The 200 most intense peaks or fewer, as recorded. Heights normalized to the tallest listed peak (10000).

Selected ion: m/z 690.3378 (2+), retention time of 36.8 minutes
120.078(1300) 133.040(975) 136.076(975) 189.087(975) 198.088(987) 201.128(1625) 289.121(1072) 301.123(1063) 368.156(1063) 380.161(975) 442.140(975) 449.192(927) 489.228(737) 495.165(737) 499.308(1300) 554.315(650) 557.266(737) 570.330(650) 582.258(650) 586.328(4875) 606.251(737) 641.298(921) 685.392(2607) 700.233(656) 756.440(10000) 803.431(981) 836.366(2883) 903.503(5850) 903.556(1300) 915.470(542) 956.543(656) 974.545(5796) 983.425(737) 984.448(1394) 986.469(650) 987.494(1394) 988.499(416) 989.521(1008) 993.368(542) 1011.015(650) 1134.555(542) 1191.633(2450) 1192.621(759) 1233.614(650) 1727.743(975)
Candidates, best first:
#1 STGC[+57.0215]AFAVSPNLR [99%]
Mods: carbamidomethylation on C4 | Elemental formula: C58H94N18O19S | Calculated mass: 1378.6663 Da | Error: -3.8 ppm | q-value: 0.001 | Observed mass: 1378.661 Da | Order not shown by the fragments: S1-T2, P10-R13
Assignments:
* 120.078 = imm(F)
* 189.087 = b(2)+
* 499.308 = y(4)+
* 586.328 = y(5)+
* 685.392 = y(6)+
* 756.440 = y(7)+
* 903.503 = y(8)+
* 956.543 = y(9)-H2O+
* 974.545 = y(9)+
* 1134.555 = y(10)+

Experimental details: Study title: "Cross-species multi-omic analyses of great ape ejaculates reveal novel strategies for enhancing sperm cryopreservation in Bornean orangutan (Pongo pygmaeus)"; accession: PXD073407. The study's record names Pan troglodytes and Pongo pygmaeus. Experimental condition: material: sperm cells. Digest: trypsin. The spectra were recorded on Orbitrap Fusion.